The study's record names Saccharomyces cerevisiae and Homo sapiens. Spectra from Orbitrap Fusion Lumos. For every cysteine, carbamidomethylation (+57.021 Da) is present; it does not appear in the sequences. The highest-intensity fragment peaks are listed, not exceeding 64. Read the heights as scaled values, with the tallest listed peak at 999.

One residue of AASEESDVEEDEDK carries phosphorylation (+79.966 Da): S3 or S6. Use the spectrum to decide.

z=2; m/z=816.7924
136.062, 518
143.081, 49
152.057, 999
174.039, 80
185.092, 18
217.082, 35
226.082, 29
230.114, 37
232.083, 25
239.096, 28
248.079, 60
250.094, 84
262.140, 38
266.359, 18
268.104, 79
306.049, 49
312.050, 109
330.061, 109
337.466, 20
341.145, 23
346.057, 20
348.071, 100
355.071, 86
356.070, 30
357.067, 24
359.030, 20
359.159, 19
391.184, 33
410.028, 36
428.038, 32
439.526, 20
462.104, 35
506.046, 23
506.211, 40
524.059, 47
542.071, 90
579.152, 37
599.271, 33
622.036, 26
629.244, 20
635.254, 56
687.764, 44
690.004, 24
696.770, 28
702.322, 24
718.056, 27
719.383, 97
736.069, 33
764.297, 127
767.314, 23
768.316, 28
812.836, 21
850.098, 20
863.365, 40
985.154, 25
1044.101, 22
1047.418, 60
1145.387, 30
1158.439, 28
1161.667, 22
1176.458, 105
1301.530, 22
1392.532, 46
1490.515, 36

The peptide is AASEES[+79.9663]DVEEDEDK; the site is S6. The observation of b3 at 230.114, b4 at 359.159 and y9 at 1145.387 is consistent with S6 and inconsistent with S3.

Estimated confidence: 99%
Ions assigned: b2 (143.081), b3 (230.114), y2 (262.140), b4-H2O (341.145), b4 (359.159), y3 (391.184), y4 (506.211), y5 (635.254), y12-H3PO4++ (696.770), y6 (764.297), y7 (863.365), y9-H3PO4 (1047.418), y9 (1145.387), y10-H3PO4 (1176.458), y12-H3PO4 (1392.532), y12 (1490.515)